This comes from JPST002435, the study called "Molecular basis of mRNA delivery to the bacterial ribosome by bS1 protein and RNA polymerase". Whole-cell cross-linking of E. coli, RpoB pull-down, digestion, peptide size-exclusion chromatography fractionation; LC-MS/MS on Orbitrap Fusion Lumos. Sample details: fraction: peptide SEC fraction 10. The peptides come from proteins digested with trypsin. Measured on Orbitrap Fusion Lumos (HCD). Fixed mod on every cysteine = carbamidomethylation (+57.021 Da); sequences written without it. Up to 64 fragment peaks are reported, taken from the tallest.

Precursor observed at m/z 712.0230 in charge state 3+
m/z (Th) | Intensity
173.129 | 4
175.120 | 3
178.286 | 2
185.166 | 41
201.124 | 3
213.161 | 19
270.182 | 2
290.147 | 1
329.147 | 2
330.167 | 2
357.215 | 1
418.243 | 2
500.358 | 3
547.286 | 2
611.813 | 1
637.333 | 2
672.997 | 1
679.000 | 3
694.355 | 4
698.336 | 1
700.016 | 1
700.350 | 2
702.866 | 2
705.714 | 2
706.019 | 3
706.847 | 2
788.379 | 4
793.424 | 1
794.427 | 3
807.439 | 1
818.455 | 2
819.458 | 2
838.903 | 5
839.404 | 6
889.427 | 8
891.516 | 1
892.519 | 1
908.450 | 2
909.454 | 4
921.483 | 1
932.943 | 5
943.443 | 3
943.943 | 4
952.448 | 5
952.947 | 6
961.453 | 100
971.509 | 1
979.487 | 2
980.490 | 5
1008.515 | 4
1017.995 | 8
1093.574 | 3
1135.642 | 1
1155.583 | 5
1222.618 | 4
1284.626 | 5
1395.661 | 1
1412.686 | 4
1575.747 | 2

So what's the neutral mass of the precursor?
2133.047 Da; that is (m/z − 1.00728) times 3.

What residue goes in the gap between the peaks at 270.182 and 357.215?
That is a gap of 87.033, so it matches serine (S) (residue mass 87.032).

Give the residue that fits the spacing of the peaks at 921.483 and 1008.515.
The spacing comes out at 87.032. That corresponds to serine (S), residue mass 87.032.

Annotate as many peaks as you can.
175.12 [y1], 290.15 [y2], 418.24 [y3], 547.29 [y4], 694.36 [y5], 807.44 [y6], 921.48 [y7], 1008.52 [y8], 1155.58 [y9], 1284.63 [y10], 1412.69 [y11], 706.85 [y11 2+], 1575.75 [y12], 788.38 [y12 2+], 838.90 [y13 2+], 889.43 [y14 2+], 932.94 [y15 2+], 961.45 [y16 2+], 1018.00 [y17 2+], 679.00 [y17 3+], 213.16 [b2], 270.18 [b3], 357.22 [b4], 1395.66 [y11-NH3], 698.34 [y11-NH3 2+], 952.45 [y16-H2O 2+], 952.95 [y16-NH3 2+], 185.17 [a2], 706.02 [precursor-H2O 3+], 839.40 [y13 2+ M+1]

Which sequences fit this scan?
VIGSTTYQEFSNIFEKDR (very high)